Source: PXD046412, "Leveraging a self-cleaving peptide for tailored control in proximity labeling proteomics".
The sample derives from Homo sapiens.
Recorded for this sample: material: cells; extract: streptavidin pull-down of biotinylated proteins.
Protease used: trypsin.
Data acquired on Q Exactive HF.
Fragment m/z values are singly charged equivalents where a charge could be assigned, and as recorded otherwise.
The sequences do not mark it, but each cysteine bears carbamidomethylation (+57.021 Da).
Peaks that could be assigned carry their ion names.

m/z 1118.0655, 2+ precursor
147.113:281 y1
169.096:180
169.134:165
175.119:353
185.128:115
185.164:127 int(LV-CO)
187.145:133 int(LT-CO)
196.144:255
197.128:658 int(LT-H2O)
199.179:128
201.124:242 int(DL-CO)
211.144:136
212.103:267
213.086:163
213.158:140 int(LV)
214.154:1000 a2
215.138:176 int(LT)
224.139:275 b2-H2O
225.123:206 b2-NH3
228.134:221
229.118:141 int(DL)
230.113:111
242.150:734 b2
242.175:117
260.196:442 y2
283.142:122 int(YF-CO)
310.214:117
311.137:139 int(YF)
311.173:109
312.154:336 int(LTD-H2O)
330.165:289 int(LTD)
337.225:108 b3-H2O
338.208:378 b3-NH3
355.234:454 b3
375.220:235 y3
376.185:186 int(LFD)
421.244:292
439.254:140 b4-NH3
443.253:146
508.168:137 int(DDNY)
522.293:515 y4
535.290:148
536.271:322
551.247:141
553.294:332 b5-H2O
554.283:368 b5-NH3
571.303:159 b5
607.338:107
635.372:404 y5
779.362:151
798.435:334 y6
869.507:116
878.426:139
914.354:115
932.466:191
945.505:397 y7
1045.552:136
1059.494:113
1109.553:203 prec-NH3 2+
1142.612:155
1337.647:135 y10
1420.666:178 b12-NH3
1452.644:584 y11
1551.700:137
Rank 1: QLLTDLVDDNYFYLFDLK, probability 0.99
Molecular formula: C106H155N21O32; Calculated monoisotopic mass: 2234.1147 Da; Share of listed intensity explained: 69%; Cleavages seen: 12 of 17; Source protein: Pre-mRNA-processing-splicing factor 8 (PRPF8, Q6P2Q9); Residues: 244-261; Observed mass: 2234.116 Da; Specificity: one end was not made by the enzyme; Residues the ladder does not order: Q1-L2, T4-D5, L6-V7, D9-Y11